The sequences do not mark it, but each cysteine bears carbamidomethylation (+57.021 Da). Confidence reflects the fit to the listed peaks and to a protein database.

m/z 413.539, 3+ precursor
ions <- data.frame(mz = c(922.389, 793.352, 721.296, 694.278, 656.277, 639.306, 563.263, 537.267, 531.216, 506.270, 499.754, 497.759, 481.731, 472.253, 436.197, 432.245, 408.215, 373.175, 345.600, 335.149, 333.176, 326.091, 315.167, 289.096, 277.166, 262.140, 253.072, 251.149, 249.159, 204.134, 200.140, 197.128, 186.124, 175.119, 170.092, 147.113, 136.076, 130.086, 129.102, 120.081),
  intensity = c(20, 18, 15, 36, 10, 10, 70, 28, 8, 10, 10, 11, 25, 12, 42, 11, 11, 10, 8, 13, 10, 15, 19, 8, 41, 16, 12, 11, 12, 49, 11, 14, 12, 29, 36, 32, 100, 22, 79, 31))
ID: IYDRGSN[Deamidated]VEGK
Chance of being right: 0.90
Not ruled out: -
Calculated monoisotopic mass: 1237.5939 Da; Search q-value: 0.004; Observed mass: 1237.595 Da; Order not shown by the fragments: D3-N7
Matched peaks:
129.10: y1-H2O
130.09: y1-NH3
136.08: imm(Y)
147.11: y1
186.12: y2-H2O
204.13: y2
249.16: a2
315.17: y3-H2O
333.18: y3
432.25: y4
481.73: y9++
563.26: y10++

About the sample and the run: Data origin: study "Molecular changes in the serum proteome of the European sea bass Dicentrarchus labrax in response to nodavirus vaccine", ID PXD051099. Derived from Dicentrarchus labrax. Recorded for this sample: material: blood serum. Peptides were generated by digestion with trypsin. The measurements were made on Orbitrap Exploris 480.